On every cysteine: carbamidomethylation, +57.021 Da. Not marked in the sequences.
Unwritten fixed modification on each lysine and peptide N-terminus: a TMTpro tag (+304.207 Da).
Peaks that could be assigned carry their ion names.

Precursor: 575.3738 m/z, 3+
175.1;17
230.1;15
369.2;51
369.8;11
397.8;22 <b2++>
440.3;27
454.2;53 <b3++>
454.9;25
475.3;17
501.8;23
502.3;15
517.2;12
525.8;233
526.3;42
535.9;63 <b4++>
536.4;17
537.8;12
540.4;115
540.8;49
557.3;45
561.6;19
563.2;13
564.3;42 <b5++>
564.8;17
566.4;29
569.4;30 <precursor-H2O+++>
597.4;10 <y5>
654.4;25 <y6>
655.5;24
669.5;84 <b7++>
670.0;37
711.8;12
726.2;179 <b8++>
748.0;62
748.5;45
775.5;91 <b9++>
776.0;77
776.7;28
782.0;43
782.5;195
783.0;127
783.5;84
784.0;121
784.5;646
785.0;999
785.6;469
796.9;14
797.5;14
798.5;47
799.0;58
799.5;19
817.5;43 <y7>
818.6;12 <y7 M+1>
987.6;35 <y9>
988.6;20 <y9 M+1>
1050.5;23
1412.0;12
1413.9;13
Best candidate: KGLYGPLIVR, 0.90
Theoretical neutral mass: 1723.1006 Da | Explained intensity: 15% | Protein: Multicopper oxidase (KY5_7054, A0A291QKH4) | Neutral mass: 1723.100 Da | Residues the ladder does not order: P6-L7

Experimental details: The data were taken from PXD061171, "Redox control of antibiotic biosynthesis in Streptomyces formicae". The biological source of the sample is Streptomyces formicae. Biomass from SFM agar (5 days, cellophane) lysed in SDS, chloroform/methanol precipitation, trypsin digestion in SDC, TMT16plex labelling, pooled, high-pH reversed-phase fractionation, LC-MS/MS on Orbitrap Eclipse. Sample conditions: material: whole-cell biomass; medium: SFM agar; time: 5 days growth. The digest was prepared with trypsin. Tandem mass spectra were obtained on Orbitrap Eclipse by means of CID fragmentation. Fragments were measured at unit resolution, so match them within 0.5 m/z.